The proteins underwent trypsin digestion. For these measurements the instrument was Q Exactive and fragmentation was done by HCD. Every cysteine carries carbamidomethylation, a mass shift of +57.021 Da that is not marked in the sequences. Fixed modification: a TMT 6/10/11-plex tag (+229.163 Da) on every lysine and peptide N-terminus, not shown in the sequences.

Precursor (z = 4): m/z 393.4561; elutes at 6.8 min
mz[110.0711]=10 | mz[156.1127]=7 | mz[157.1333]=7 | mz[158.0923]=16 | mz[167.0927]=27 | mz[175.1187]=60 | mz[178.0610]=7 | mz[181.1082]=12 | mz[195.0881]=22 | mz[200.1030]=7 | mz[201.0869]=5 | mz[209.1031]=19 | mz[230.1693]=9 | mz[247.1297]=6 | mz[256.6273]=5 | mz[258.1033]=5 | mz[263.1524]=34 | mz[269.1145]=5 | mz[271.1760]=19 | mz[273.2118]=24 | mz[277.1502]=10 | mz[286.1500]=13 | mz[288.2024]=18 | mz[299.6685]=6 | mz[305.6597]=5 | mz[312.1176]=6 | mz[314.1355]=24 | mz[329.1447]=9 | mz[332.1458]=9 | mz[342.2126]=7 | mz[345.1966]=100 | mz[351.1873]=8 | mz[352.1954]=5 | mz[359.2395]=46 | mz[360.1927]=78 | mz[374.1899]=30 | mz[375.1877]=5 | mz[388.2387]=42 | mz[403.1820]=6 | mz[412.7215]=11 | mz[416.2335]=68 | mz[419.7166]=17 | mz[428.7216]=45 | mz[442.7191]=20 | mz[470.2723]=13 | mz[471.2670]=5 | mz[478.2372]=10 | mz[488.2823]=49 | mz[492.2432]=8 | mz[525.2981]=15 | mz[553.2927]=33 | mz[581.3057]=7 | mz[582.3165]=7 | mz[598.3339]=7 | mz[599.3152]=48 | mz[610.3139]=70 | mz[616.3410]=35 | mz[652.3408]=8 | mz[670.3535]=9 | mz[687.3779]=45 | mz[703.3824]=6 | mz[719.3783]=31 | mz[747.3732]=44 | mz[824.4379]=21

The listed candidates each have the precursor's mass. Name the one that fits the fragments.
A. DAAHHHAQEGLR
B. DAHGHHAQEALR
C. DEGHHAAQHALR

The answer is DAHGHHAQEALR, option B. How many b and y ions match? 4 for A, 18 for B and 4 for C.

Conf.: almost certain, 99%
Assignments:
b_1: 345.1966
b_4: 610.3139
b_2: 416.2335
y_1: 175.1187
y_4: 488.2823
y_5-NH3: 599.3152
y_3: 359.2395
y_6: 687.3779
b_5: 747.3732
a_2: 388.2387
y_5: 616.3410
b_3: 553.2927
a_5: 719.3783
b_5 2+: 374.1899
int(HG-CO): 167.0927
int(HG): 195.0881
y_7: 824.4379
b_6 2+: 442.7191
int(AH): 209.1031
y_2-NH3: 271.1760
y_2: 288.2024
y_1-NH3: 158.0923
a_3: 525.2981
y_4-H2O: 470.2723
int(AH-CO): 181.1082
y_7 2+: 412.7215
b_7 2+: 478.2372
b_3 2+: 277.1502
H immonium: 110.0711
int(AQE): 329.1447
tag ion: 230.1693
int(HGH): 332.1458
y_6-NH3: 670.3535
y_3-NH3: 342.2126
a_4: 582.3165
int(AQ): 200.1030
y_5-H2O: 598.3339
y_5-H2O 2+: 299.6685
int(AHGH): 403.1820
int(EA): 201.0869
b_4 2+: 305.6597